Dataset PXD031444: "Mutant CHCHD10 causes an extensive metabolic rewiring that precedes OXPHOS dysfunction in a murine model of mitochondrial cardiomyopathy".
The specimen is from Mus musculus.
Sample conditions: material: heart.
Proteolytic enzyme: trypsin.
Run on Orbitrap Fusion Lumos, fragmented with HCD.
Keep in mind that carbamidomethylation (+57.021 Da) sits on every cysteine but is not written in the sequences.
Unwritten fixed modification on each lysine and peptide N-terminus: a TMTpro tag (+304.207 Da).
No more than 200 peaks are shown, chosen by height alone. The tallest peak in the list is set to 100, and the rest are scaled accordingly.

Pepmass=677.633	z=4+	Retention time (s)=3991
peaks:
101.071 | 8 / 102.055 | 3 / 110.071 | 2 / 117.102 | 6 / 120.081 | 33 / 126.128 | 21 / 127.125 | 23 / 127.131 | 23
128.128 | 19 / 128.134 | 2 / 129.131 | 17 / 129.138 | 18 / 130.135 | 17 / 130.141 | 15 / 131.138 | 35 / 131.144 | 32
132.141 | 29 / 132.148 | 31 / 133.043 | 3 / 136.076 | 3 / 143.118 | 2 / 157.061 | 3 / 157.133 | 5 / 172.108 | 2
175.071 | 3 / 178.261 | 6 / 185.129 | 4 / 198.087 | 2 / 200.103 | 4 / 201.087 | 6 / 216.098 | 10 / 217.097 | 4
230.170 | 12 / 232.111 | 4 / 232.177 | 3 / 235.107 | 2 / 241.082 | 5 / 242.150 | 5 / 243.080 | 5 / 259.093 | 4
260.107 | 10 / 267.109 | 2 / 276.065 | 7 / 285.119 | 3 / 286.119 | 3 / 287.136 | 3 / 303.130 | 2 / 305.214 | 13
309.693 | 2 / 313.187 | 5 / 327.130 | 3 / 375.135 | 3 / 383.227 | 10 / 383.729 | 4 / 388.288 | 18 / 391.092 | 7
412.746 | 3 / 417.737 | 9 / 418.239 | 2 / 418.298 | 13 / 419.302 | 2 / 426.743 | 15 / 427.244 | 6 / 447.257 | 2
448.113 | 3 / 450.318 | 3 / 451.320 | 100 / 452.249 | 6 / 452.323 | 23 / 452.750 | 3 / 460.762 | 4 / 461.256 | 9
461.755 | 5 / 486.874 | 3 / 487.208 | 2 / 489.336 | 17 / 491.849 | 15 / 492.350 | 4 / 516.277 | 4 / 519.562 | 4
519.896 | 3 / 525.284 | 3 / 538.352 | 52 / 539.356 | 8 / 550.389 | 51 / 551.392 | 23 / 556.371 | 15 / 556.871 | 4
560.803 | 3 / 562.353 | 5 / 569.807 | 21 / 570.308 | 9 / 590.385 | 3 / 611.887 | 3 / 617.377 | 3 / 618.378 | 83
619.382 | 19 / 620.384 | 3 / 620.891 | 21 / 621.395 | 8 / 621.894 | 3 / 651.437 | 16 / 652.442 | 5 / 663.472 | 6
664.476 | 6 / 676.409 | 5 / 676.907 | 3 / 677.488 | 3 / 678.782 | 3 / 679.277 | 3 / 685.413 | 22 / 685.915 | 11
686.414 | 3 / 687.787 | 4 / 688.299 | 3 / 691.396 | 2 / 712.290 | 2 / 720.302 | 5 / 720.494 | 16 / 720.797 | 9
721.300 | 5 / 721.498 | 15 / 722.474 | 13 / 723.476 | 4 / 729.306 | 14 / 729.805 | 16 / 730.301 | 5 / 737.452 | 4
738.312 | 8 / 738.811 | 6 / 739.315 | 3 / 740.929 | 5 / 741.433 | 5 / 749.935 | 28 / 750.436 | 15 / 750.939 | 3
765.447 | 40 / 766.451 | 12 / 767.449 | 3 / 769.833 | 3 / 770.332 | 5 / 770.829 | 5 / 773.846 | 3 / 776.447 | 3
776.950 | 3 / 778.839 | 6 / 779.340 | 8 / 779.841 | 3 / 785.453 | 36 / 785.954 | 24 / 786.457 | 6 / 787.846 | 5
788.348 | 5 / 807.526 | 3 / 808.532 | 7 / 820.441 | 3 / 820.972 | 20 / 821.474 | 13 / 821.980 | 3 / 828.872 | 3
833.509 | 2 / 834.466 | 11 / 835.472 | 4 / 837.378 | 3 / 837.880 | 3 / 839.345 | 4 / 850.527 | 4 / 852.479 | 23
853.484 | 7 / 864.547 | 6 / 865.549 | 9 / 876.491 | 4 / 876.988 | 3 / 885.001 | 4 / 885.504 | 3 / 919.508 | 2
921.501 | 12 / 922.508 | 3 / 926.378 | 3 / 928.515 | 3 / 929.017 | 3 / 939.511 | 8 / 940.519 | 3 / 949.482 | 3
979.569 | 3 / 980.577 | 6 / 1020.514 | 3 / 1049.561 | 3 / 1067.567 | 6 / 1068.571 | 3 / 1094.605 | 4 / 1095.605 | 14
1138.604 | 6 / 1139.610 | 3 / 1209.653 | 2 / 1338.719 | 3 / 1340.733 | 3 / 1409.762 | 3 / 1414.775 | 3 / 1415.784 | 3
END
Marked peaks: 451.320 is y1 | 550.389 is y2 | 491.849 is y3^2 | 556.371 is y4^2 | 620.891 is y5^2 | 685.413 is y6^2 | 749.935 is y7^2 | 785.453 is y8^2 | 820.972 is y9^2 | 885.001 is y10^2 | 928.515 is y11^2 | 418.298 is b1 | 489.336 is b2 | 618.378 is b3 | 765.447 is b4 | 852.479 is b5 | 939.511 is b6 | 1067.567 is b7 | 1138.604 is b8 | 1209.653 is b9 | 611.887 is y5-H2O^2 | 740.929 is y7-H2O^2 | 776.447 is y8-H2O^2 | 876.491 is y10-NH3^2 | 919.508 is y11-H2O^2 | 834.466 is b5-H2O | 921.501 is b6-H2O | 1049.561 is b7-H2O | 590.385 is a3 | 737.452 is a4 | 157.061 is int. SS-H2O | 172.108 is int. QA-CO | 175.071 is int. SS | 198.087 is int. SQ-H2O | 200.103 is int. QA | 201.087 is int. AE | 216.098 is int. SQ | 217.097 is int. FS-H2O | 235.107 is int. FS | 241.082 is int. EE-H2O | 259.093 is int. EE | 285.119 is int. SSQ-H2O | 287.136 is int. SQA | 303.130 is int. SSQ | 562.353 is int. EK | 691.396 is int. EEK | 820.441 is int. EEEK | 101.071 is immonium Q | 102.055 is immonium E | 120.081 is immonium F | 305.214 is whole tag | 126.128 is reporter ion | 127.125 is reporter ion | 127.131 is reporter ion | 128.128 is reporter ion | 128.134 is reporter ion | 129.131 is reporter ion | 129.138 is reporter ion | 130.135 is reporter ion | 130.141 is reporter ion | 131.138 is reporter ion | 131.144 is reporter ion | 132.141 is reporter ion | 132.148 is reporter ion | 419.302 is b1 iso1 | 452.323 is y1 iso1 | 492.350 is y3^2 iso1 | 551.392 is y2 iso1 | 556.871 is y4^2 iso1 | 619.382 is b3 iso1 | 620.384 is b3 iso2 | 621.395 is y5^2 iso1 | 621.894 is y5^2 iso2 | 685.915 is y6^2 iso1 | 686.414 is y6^2 iso2 | 741.433 is y7-H2O^2 iso1 | 750.436 is y7^2 iso1 | 750.939 is y7^2 iso2 | 766.451 is b4 iso1 | 767.449 is b4 iso2 | 776.950 is y8-H2O^2 iso1 | 785.954 is y8^2 iso1 | 786.457 is y8^2 iso2 | 821.474 is y9^2 iso1 | 821.980 is y9^2 iso2 | 835.472 is b5-H2O iso1 | 853.484 is b5 iso1 | 876.988 is y10-NH3^2 iso1 | 885.504 is y10^2 iso1 | 922.508 is b6-H2O iso1 | 929.017 is y11^2 iso1 | 940.519 is b6 iso1 | 1068.571 is b7 iso1 | 1139.610 is b8 iso1
Sequences that fit:
1. LAEFSSQAAEEEEKVK, probability 99%
Formula: C101[13C]21H198N22[15N]6O39 | Cleavages seen: 15 of 15 | Species: Mus musculus | Measured neutral mass: 2706.503 Da | Stretches of unproven order: none